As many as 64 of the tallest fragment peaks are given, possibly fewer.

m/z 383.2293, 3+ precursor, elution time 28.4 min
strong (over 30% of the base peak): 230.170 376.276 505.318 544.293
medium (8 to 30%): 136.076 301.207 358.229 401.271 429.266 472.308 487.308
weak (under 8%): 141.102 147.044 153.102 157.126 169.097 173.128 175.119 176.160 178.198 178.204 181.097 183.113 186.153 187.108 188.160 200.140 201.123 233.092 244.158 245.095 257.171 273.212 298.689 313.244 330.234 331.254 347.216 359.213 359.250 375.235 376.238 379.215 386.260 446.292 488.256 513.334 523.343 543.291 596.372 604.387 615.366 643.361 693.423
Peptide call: [+229.1629]-AGADVEK[+229.1629] (99%)
Mods: a TMT 6/10/11-plex tag on the N-terminus and a TMT 6/10/11-plex tag on K7
Chemical formula: C44[13C]8H88N10[15N]2O16
Theoretical neutral mass: 1146.6650 Da
Precursor error: +0.9 ppm
Matched intensity: 78%
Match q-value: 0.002
Protein: Urocanate hydratase (Uroc1, Q8VC12)
Residues: 414-420
Annotated peaks: y1 +K[+229.1629] at 376.276, y2 +E at 505.318, y3 +V at 604.387, b1 +[+229.1629]-A at 301.207, b2 +G at 358.229, b3 +A at 429.266, b4 +D at 544.293, b5 +V at 643.361, y1-NH3 at 359.250, y2-H2O at 487.308, y2-H2O^2 at 244.158, a1 at 273.212, a2 at 330.234, a3 at 401.271, a5 at 615.366, whole tag at 230.170

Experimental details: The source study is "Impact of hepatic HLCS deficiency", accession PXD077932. Species: Mus musculus. The sample: run type: fraction series; material: liver; genotype: Hlcs floxed; time: 24 h fasted; tmt mix: eGFP-injected control and iCre-injected Hlcs liver knockout; fraction: 18. Protein digestion was performed with trypsin. How were the spectra acquired? On Orbitrap Fusion Lumos, using HCD.